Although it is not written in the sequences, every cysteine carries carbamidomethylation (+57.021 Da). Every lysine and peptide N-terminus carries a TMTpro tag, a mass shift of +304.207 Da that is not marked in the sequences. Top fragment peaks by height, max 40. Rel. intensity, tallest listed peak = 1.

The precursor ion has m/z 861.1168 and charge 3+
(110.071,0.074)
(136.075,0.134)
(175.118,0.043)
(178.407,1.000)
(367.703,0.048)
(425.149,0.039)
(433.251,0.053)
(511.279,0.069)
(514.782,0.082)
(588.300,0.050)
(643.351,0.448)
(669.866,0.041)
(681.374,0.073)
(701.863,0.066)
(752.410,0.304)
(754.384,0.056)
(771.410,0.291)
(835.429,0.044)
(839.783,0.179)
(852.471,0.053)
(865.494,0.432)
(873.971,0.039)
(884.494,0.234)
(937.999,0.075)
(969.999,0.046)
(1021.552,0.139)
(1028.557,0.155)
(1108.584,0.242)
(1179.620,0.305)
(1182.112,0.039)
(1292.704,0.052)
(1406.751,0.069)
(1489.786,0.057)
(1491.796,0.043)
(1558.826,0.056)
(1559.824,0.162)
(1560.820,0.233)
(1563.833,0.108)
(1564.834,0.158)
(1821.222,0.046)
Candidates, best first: {"TTSSAIYM[Oxidation]NLASHIQPGTVNR": 0.99}
Mods: oxidation on M8
Formula: C104[13C]7H182N30[15N]2O36S
Monoisotopic mass: 2580.3291 Da
Error: -0.2 ppm
Neutral mass: 2580.329 Da
Order not shown by the fragments: T1-S4, P16-N20
Peak labels:
(110.071,0.074) [Imm-H]
(136.075,0.134) [Imm-Y]
(175.118,0.043) [y(1)]
(178.407,1.000) [?]
(367.703,0.048) [?]
(425.149,0.039) [int YM[Oxidation]N]
(433.251,0.053) [?]
(511.279,0.069) [y(9)^2]
(514.782,0.082) [?]
(588.300,0.050) [?]
(643.351,0.448) [y(6)]
(669.866,0.041) [?]
(681.374,0.073) [b(4)]
(701.863,0.066) [?]
(752.410,0.304) [b(5)]
(754.384,0.056) [y(7)-NH3]
(771.410,0.291) [y(7)]
(835.429,0.044) [?]
(839.783,0.179) [p-CH4SO^3]
(852.471,0.053) [?]
(865.494,0.432) [b(6)]
(873.971,0.039) [?]
(884.494,0.234) [y(8)]
(937.999,0.075) [?]
(969.999,0.046) [b(15)^2]
(1021.552,0.139) [y(9)]
(1028.557,0.155) [b(7)]
(1108.584,0.242) [y(10)]
(1179.620,0.305) [y(11)]
(1182.112,0.039) [?]
(1292.704,0.052) [y(12)]
(1406.751,0.069) [y(13)]
(1489.786,0.057) [y(14)-CH4SO]
(1491.796,0.043) [?]
(1558.826,0.056) [?]
(1559.824,0.162) [?]
(1560.820,0.233) [?]
(1563.833,0.108) [?]
(1564.834,0.158) [?]
(1821.222,0.046) [?]

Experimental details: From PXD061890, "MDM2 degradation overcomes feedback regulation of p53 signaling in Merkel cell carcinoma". The sample material stems from Homo sapiens. Enzyme: trypsin. Tandem mass spectra were obtained on Orbitrap Fusion Lumos by means of HCD fragmentation.